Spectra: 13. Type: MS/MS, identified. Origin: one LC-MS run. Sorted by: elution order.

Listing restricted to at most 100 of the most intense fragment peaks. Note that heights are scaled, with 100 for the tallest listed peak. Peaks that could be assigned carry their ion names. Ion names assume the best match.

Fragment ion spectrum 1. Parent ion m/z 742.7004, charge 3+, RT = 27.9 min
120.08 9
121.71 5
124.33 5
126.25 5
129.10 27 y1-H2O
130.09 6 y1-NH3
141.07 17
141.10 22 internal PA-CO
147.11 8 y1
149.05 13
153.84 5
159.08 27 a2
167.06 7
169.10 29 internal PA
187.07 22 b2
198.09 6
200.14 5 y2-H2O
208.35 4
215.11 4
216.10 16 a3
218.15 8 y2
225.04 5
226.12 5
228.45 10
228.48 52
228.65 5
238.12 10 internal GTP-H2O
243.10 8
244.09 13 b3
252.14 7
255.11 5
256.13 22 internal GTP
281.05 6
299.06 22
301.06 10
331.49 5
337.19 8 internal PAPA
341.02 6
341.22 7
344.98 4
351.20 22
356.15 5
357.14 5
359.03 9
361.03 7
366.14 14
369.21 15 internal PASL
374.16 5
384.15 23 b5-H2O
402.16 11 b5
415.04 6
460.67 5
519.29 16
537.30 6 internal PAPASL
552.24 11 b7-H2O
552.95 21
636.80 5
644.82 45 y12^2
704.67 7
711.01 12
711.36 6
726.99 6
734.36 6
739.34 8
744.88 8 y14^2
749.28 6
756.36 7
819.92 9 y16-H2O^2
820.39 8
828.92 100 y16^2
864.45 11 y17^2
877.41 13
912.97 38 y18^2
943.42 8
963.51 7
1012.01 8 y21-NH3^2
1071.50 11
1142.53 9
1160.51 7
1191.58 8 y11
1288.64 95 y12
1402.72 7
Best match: GEGGTPAPASLPGGSKEEEEKAK - 90%
Modifications: none
Intensity explained: 56%

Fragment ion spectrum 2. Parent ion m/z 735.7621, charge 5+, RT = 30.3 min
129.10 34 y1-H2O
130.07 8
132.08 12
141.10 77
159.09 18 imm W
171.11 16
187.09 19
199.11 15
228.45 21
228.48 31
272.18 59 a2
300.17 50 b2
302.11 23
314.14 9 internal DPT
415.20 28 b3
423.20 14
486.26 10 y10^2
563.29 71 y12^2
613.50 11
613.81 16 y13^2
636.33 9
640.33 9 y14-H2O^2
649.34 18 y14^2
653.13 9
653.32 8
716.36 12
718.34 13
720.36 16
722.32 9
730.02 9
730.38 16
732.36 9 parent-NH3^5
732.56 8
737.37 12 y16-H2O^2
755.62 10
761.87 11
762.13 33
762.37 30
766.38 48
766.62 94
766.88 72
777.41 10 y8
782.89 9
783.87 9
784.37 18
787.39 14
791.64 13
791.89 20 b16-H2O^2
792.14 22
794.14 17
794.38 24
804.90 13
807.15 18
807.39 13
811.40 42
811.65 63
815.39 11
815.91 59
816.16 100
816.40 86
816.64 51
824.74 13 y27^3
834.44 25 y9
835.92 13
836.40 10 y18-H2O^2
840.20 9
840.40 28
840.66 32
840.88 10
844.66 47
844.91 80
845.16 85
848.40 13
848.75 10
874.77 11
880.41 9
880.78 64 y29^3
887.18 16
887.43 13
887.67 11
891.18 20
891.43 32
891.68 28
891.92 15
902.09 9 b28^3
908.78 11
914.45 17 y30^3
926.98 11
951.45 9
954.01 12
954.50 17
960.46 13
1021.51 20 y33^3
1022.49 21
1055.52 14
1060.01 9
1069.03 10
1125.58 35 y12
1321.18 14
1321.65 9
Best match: IWDPTPSHTPAGAATPGRGDTPGHATPGHGGATSSARK - 90%
Modifications: none
Intensity explained: 23%

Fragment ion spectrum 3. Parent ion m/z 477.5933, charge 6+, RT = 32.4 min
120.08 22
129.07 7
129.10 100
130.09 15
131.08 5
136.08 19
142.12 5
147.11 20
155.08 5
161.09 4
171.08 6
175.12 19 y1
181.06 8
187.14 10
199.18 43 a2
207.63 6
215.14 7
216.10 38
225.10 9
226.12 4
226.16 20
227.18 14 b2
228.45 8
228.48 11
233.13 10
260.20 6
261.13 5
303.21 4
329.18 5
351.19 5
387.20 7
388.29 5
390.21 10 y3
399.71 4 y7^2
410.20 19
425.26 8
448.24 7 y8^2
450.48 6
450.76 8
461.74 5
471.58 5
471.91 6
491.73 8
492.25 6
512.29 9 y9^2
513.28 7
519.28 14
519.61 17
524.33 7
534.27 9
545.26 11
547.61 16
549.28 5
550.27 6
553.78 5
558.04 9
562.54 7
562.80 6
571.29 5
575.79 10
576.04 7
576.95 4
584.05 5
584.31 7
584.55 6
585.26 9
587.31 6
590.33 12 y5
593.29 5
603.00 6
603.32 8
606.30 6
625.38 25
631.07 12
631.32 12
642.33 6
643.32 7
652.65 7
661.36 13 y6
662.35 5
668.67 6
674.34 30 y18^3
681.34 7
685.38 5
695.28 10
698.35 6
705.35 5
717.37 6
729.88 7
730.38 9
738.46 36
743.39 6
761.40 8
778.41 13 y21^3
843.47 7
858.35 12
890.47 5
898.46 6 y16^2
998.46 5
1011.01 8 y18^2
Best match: LLITSSPKPQTSDRPTDKPHASLSQR - 90%
Modifications: none
Intensity explained: 18%

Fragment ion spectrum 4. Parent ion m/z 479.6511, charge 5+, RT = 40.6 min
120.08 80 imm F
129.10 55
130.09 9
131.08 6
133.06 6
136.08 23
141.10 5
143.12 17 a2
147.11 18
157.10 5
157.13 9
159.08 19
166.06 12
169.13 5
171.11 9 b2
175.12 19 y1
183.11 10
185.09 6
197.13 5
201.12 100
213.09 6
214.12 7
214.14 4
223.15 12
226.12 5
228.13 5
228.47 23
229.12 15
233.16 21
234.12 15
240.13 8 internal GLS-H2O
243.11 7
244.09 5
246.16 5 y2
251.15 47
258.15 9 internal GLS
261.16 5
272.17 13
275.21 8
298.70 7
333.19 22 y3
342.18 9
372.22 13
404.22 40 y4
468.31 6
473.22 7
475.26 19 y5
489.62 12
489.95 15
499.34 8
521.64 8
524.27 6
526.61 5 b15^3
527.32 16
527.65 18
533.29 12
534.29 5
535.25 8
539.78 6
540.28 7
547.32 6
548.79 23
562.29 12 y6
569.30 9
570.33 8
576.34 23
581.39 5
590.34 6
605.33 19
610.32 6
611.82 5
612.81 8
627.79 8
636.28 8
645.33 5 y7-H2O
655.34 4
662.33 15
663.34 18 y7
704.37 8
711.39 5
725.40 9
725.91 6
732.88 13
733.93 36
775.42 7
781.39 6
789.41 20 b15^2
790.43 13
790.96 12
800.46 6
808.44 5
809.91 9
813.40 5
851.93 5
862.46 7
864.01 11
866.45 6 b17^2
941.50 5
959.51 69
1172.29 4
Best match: LGLSVFTHHRVESGGPGTSAASAR - 90%
Modifications: none
Intensity explained: 22%
Another precursor seems to contribute: DLLHPSLEEEKK, charge 3, m/z 479.92; its peaks: y1 147.11, b2 229.12, y2 275.21, y4 533.29, y5 662.33, y6 775.42, y8 959.51

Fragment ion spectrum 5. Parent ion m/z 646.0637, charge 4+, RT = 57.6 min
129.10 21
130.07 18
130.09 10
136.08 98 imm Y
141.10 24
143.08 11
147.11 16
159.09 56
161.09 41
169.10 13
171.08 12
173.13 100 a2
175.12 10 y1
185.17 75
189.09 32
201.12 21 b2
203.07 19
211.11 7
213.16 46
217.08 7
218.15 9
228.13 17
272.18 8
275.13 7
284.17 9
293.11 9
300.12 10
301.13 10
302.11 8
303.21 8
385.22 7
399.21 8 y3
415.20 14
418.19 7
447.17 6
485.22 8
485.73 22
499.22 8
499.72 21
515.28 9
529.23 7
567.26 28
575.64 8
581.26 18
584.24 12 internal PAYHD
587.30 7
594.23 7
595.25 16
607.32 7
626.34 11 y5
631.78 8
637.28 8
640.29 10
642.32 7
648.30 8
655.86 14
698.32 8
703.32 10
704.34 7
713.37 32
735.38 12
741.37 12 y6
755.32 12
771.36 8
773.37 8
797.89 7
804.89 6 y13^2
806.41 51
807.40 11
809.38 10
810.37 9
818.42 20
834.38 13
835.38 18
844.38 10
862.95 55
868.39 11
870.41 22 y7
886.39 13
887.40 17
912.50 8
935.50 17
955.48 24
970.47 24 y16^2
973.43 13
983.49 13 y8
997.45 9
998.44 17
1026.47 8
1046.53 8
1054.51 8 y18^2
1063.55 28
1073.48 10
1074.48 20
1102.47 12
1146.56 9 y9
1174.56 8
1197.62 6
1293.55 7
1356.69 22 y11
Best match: SISDAPAPAYHDPLYLEDQVSHR - 99%
Modifications: none
Intensity explained: 23%

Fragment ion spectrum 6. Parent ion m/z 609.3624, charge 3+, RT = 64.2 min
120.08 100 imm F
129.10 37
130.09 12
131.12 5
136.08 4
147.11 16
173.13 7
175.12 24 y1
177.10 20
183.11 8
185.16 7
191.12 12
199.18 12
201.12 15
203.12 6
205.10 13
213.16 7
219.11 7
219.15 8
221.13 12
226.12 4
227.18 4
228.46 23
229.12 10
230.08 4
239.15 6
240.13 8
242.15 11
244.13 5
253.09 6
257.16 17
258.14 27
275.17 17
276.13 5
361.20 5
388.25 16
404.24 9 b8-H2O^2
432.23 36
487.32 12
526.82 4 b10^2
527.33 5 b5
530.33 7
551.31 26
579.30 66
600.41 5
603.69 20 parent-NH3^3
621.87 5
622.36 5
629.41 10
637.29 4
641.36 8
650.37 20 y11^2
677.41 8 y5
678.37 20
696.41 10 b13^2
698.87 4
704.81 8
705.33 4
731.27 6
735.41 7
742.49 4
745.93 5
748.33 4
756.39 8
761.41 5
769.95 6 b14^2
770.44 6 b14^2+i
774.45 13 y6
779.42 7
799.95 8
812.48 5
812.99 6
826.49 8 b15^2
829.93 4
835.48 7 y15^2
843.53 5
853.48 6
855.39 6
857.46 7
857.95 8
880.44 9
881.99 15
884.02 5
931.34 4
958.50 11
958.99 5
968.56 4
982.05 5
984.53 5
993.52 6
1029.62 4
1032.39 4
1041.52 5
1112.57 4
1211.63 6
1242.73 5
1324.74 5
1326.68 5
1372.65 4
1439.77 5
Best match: RSILGLGQARPLEFLR - 90%
Modifications: none
Intensity explained: 23%
Another precursor seems to contribute: RGFAFVTFDDHDSVDKIVIQK, charge 4, m/z 610.07; its peaks: y1 147.11, y2 275.17, b3 361.20, y3 388.25, b4 432.23, y4 487.32, b5 579.30, y5 600.41, b6 678.37, b7 779.42, y7 843.53

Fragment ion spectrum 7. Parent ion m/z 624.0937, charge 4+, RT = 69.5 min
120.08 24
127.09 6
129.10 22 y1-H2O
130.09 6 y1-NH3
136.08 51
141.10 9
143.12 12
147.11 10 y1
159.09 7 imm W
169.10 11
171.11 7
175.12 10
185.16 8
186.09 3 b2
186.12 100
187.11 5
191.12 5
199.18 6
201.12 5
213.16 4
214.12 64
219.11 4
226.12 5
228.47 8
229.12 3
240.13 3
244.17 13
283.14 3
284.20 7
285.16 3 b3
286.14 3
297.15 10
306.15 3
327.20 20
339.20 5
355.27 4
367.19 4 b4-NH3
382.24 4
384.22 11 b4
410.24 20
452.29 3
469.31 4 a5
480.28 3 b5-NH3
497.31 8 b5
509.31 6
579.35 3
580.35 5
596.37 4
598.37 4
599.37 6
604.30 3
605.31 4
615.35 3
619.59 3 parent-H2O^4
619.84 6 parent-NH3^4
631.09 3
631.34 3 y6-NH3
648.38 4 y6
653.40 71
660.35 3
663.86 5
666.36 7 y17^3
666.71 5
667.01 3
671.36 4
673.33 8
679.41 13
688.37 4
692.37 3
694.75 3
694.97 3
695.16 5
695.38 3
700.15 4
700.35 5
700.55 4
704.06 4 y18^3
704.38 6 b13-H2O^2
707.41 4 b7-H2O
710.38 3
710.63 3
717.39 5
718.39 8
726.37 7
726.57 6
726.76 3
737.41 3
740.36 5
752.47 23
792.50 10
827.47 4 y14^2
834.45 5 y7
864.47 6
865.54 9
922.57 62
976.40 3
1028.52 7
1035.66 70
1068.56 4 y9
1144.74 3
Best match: QGVVILDDKSKELPHWVLSAMK - 90%
Modifications: none
Intensity explained: 13%
Another precursor seems to contribute: NVLGLVPQALPK, charge 2, m/z 624.89; its peaks: b2 214.12, y2 244.17, b3 327.20, b6 596.37, y6 653.40, y7 752.47, y9 922.57, y10 1035.66

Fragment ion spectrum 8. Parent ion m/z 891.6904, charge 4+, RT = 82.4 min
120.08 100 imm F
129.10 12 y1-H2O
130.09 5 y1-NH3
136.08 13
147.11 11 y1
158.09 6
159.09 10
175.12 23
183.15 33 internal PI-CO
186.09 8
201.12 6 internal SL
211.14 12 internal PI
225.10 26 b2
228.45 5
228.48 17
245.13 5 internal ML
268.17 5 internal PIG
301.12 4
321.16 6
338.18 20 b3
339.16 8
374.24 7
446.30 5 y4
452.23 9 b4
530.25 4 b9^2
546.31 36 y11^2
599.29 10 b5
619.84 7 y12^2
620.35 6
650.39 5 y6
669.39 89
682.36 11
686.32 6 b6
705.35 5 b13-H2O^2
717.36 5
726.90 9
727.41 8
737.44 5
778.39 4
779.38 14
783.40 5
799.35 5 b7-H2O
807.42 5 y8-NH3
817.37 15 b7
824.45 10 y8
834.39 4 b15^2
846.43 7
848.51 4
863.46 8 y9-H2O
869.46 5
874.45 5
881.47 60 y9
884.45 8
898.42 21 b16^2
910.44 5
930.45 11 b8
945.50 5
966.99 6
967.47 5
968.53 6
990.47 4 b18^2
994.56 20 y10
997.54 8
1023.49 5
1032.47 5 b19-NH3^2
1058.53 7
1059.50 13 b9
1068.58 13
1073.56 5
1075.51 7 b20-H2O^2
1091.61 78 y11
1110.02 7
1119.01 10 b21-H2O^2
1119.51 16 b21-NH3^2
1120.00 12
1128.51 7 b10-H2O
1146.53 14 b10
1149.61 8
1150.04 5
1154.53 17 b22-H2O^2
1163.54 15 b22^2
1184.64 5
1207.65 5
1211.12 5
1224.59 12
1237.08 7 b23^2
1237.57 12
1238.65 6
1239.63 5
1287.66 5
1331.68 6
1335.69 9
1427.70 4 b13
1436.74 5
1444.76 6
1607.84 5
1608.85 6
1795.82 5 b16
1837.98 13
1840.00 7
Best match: SHLNFSMLESPALHCQPSTSSAFPIGSSGFSLVK - 99%
Modifications: none
Intensity explained: 58%

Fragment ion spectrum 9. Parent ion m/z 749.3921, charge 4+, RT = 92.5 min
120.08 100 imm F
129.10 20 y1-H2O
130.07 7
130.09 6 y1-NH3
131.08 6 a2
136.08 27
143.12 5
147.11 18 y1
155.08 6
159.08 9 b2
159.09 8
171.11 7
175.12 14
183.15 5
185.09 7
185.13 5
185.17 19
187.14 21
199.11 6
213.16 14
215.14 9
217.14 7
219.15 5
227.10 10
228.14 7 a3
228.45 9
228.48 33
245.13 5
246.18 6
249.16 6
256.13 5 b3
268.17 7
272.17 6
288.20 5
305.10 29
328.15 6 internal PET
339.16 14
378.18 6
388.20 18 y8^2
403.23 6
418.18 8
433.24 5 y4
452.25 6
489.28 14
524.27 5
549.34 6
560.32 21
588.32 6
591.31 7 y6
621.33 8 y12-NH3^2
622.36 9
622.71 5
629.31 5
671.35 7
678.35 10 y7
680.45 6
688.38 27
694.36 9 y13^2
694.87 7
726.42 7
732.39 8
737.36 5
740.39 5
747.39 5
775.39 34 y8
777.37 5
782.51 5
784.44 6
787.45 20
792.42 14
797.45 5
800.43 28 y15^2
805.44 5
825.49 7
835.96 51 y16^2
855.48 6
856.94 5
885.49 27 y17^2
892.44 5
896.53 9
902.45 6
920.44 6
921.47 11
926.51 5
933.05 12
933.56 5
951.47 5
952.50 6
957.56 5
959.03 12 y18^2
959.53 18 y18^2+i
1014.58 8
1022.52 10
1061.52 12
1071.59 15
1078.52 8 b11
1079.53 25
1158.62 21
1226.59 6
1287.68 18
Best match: ASPETTLSSGFFVAVIERVEVPSSASQAK - 90%
Modifications: none
Intensity explained: 36%

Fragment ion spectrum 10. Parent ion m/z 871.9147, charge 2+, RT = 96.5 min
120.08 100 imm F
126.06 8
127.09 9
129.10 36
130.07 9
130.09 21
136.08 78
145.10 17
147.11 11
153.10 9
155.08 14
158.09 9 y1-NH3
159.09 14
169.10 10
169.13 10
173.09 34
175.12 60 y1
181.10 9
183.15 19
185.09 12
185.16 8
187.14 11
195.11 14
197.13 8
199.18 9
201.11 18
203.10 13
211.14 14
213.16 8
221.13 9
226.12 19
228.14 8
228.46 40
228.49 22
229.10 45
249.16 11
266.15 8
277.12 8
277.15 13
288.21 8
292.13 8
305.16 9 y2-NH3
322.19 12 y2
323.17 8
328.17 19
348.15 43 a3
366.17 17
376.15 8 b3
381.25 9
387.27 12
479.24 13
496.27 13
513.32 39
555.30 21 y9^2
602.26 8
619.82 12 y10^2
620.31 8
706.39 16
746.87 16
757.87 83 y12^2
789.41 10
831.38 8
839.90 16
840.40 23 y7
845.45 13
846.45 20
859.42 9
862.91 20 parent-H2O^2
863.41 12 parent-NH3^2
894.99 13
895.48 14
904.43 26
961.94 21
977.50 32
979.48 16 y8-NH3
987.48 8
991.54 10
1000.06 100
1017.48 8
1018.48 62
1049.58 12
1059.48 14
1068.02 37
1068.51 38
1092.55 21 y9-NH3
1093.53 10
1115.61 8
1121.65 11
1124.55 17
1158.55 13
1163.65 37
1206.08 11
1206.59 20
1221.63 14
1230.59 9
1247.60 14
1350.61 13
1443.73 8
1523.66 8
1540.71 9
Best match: (ac)-ADFEELRNMVSSFR - 99%
Modifications: acetylation on the N-terminus
Intensity explained: 23%

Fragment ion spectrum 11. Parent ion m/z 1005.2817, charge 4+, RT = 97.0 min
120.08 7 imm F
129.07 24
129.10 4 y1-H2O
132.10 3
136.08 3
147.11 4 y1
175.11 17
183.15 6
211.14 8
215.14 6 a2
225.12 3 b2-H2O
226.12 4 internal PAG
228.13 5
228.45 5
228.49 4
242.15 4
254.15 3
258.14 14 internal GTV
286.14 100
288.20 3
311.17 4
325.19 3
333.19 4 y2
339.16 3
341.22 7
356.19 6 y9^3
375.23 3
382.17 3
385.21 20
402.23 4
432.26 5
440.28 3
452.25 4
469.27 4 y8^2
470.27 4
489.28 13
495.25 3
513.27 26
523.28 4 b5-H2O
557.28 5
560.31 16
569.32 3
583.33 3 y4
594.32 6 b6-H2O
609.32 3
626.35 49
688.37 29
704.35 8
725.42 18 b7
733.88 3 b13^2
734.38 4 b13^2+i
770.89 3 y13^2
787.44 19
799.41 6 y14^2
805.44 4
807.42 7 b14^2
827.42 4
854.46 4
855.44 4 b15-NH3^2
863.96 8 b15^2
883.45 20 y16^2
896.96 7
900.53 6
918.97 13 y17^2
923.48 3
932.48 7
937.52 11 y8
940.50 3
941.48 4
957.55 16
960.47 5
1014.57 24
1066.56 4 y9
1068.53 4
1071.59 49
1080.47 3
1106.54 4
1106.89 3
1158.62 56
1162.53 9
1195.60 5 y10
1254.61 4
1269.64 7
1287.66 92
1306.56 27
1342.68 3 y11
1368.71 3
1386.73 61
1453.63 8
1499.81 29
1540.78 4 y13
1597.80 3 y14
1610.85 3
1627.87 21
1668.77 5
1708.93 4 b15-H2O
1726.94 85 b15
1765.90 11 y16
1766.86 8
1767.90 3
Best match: ELGLQAIDNQREVFLLAASIAPAGPTFEEPGTVHIWK - 90%
Modifications: none
Intensity explained: 24%

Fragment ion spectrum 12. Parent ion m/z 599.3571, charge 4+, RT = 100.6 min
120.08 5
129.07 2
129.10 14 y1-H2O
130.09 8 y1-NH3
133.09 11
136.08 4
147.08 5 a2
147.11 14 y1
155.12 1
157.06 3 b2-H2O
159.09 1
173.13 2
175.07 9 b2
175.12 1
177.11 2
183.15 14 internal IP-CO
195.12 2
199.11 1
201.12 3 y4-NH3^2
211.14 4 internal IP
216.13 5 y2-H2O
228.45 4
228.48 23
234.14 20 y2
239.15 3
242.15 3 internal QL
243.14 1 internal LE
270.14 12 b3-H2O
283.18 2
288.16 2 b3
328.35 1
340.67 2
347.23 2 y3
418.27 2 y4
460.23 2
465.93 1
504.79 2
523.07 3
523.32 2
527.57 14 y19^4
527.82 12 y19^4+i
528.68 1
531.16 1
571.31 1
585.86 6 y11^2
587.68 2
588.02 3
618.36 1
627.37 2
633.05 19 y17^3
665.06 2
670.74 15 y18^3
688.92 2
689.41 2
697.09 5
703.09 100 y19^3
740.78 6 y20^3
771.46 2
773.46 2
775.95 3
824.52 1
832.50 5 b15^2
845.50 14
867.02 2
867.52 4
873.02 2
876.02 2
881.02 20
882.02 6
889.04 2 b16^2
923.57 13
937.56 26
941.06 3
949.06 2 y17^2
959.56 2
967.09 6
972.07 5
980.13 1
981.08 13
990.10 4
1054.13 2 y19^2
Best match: SSIPITVRQLEAIVRIAEALSK - 99%
Modifications: none
Intensity explained: 57%

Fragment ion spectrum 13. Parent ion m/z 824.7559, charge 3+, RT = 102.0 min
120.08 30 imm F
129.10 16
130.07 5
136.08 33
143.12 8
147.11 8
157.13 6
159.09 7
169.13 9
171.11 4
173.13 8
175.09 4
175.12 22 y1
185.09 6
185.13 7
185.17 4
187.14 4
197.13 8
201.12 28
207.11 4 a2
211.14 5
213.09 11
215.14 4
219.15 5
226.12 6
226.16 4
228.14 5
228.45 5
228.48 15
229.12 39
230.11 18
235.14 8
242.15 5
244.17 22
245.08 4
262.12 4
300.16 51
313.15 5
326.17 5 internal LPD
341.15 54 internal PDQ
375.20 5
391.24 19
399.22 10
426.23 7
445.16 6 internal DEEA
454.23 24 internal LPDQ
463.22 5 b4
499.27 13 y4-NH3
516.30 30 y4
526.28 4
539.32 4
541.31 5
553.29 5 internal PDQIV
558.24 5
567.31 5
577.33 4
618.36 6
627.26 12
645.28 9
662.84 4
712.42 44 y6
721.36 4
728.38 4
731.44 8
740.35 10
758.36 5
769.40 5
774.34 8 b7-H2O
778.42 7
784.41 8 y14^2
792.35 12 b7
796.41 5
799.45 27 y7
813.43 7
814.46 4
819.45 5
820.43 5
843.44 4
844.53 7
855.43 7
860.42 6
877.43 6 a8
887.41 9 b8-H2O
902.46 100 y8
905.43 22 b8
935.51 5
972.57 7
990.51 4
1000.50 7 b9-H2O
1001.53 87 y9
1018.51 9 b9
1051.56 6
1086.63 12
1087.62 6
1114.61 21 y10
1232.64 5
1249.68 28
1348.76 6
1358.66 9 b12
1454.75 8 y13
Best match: FSLDEEAILPDQIVCSPVPMLR - 99%
Modifications: none
Intensity explained: 47%

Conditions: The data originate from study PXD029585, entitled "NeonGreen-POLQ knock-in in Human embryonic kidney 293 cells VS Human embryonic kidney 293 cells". Species of origin: Homo sapiens. Conditions of this sample: strain: HEK-293T; material: nuclear extract; extract: mNeonGreen-Trap immunoprecipitation. The proteins were cleaved with trypsin. The instrument was Orbitrap Exploris 480, and the fragmentation method was HCD.